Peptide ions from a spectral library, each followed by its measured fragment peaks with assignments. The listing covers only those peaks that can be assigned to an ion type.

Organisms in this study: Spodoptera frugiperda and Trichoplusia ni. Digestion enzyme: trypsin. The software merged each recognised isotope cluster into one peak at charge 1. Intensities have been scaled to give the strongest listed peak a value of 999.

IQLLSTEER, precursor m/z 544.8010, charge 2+
158.092 118 y1-NH3
175.119 748 y1
214.154 115 a2
225.123 237 b2-NH3
242.150 775 b2
304.161 284 y2
355.234 150 b3
359.175 109 y6-NH3²⁺
534.252 107 y4
621.284 399 y5
734.367 522 y6
847.451 999 y7
957.499 167 y8-H2O
975.507 103 y8
Chance of being right: 99%

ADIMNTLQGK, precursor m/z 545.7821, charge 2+
129.102 999 y1-H2O
130.086 344 y1-NH3
147.113 528 y1
159.076 238 a2
187.072 322 b2
187.108 189 y2-NH3
204.134 383 y2
300.156 304 b3
314.182 202 y3-H2O
315.165 337 y3-NH3
332.193 382 y3
347.139 153 int MNT
445.278 253 y4
643.338 164 y6-NH3
791.407 507 y7
Chance of being right: 99%